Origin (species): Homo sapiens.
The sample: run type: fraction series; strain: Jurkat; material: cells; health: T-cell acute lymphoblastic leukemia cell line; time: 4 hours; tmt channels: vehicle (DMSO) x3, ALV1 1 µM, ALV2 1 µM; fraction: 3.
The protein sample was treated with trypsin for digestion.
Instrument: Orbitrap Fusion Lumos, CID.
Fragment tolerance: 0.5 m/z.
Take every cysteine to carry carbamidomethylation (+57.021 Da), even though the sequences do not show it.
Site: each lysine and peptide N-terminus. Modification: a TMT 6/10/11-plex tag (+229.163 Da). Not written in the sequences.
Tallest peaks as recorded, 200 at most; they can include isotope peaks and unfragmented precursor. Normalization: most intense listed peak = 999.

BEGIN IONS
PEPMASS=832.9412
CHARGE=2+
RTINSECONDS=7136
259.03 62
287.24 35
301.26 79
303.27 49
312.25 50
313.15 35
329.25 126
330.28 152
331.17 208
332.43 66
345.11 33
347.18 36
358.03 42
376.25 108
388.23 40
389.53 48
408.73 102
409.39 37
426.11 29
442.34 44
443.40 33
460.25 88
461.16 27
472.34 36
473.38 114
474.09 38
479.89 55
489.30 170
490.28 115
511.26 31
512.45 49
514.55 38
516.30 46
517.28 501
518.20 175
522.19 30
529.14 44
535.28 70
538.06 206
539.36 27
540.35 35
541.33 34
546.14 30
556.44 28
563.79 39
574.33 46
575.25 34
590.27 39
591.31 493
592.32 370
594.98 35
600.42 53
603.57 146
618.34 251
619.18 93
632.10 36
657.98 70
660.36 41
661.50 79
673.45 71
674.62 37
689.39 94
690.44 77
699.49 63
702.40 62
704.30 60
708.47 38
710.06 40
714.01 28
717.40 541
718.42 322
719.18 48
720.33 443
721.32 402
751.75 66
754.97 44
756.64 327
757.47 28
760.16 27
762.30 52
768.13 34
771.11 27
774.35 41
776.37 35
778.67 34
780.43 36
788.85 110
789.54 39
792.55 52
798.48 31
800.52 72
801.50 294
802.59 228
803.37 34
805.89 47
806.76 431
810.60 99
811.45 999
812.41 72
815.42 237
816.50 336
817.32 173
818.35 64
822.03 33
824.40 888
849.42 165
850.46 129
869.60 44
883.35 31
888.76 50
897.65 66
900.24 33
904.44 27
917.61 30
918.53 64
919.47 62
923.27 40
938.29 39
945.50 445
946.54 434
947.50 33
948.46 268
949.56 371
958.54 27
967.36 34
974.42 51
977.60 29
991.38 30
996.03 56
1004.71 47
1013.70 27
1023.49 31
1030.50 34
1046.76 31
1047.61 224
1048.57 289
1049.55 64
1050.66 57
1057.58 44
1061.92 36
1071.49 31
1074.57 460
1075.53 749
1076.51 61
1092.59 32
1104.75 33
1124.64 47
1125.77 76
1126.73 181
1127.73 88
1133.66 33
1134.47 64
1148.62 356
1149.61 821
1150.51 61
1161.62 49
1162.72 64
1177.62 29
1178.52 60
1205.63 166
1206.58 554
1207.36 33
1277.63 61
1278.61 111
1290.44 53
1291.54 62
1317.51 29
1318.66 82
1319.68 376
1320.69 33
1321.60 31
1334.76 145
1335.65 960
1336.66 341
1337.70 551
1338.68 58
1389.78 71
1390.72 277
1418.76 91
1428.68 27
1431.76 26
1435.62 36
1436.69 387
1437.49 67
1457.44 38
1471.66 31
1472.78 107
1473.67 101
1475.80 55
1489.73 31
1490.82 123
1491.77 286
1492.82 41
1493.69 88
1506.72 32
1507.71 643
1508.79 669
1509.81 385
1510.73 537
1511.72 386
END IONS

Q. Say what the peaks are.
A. y3 +ATR = 347.18 | y4 +I = 460.25 | y5 +M = 591.31 | y6 +E = 720.33 | y7 +E = 849.42 | y8 +V = 948.46 | y9 +V = 1047.61 | y10 +T = 1148.62 | y11 +E = 1277.63 | y12 +G = 1334.76 | b1 +T = 331.17 | b2 +G = 388.23 | b3 +E = 517.28 | b4 +T = 618.34 | b5 +V = 717.40 | b6 +V = 816.50 | b7 +E = 945.50 | b8 +E = 1074.57 | b9 +M = 1205.63 | b10 +I = 1318.66 | b11 +A = 1389.78 | b12 +T = 1490.82 | y3-H2O = 329.25 | y5-NH3 = 574.33 | y6-H2O = 702.40 | y9-NH3 = 1030.50 | b6-H2O = 798.48 | b12-H2O = 1472.78 | a1 = 303.27 | a3 = 489.30 | a5 = 689.39 | p-H2O 2+ = 824.40 | y4 isotope = 461.16 | b3 isotope = 518.20 | b4 isotope = 619.18 | b5 isotope = 718.42 | b6 isotope = 817.32 | b12-H2O isotope = 1473.67

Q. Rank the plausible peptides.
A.
1) TGETVVEEMIATR (confidence 99%)